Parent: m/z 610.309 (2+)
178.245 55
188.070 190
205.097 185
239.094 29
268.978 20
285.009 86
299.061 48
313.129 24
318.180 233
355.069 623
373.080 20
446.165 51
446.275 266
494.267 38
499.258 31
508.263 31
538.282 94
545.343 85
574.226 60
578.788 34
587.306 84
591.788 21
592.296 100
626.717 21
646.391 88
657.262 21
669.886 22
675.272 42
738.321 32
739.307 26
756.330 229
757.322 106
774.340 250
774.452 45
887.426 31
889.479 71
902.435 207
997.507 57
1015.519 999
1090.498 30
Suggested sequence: GSWDQTVKLW
Posterior probability: 99%
PTMs: none
Chemical formula: C57H82N14O16
Bonds covered: 8 of 9
Measured neutral mass: 1218.603 Da
Labelled peaks: 1015.519 b9; 446.275 y3; 774.340 b7; 318.180 y2; 756.330 b7-H2O; 902.435 b8; 205.097 y1; 538.282 y8(2+); 646.391 y5; 545.343 y4; 889.479 y7; 574.226 b5; 997.507 b9-H2O; 446.165 b4; 774.452 y6; 675.272 b6; 499.258 b9-H2O(2+); 508.263 b9(2+); 313.129 b3-H2O; 657.262 b6-H2O

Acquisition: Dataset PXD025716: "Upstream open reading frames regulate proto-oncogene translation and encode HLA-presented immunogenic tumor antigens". Biological source: Homo sapiens. Experimental condition: material: CD34-enriched hematopoietic progenitor cells from mobilized blood; clinical group: benign (no hematological malignancy); extract: HLA class I peptides (W6/32 immunoaffinity); method: nano-LC-MS/MS, Orbitrap Fusion Lumos, CID, positive. These are peptides measured without any protease digest. The peptide ions were fragmented by CID.